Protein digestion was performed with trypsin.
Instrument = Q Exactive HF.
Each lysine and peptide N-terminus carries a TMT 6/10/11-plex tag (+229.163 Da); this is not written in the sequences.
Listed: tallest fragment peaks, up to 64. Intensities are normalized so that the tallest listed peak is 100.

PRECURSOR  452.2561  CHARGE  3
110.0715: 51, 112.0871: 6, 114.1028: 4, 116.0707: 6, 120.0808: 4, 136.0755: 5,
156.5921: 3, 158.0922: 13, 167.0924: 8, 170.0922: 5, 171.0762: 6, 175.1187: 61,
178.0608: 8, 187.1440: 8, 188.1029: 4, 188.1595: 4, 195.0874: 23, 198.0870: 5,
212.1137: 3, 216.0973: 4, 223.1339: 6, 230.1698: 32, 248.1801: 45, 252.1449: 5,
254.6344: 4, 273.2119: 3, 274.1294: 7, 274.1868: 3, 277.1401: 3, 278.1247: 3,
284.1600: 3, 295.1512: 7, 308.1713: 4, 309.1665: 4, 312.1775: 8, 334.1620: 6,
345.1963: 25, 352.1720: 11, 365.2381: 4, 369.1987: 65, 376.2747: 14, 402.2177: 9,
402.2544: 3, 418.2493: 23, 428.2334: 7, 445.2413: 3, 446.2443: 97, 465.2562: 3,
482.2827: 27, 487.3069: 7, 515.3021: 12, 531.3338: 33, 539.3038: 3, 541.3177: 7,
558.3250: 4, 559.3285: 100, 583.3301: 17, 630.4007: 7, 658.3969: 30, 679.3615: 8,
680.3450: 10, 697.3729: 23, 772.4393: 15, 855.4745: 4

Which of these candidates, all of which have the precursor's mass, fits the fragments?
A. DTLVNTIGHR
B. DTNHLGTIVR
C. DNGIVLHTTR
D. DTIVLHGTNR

A, peptide DTLVNTIGHR. Matched b and y fragment ions: 12 for A, 4 for B, 2 for C and 6 for D.

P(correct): 0.99
Identified fragments:
m/z 110.0715: imm(H)
m/z 112.0871: imm(R-NH3)
m/z 156.5921: y2++
m/z 158.0922: y1-NH3
m/z 167.0924: internal GH-CO
m/z 175.1187: y1
m/z 188.1029: internal NT-CO
m/z 195.0874: internal GH
m/z 198.0870: internal NT-H2O
m/z 216.0973: internal NT
m/z 230.1698: cleaved tag
m/z 295.1512: y2-NH3
m/z 308.1713: internal IGH
m/z 312.1775: y2
m/z 345.1963: b1
m/z 352.1720: y3-NH3
m/z 369.1987: y3
m/z 418.2493: a2
m/z 428.2334: b2-H2O
m/z 446.2443: b2
m/z 465.2562: y4-NH3
m/z 482.2827: y4
m/z 531.3338: a3
m/z 541.3177: b3-H2O
m/z 559.3285: b3
m/z 583.3301: y5
m/z 630.4007: a4
m/z 658.3969: b4
m/z 679.3615: y6-H2O
m/z 680.3450: y6-NH3
m/z 697.3729: y6
m/z 772.4393: b5
m/z 855.4745: b6-H2O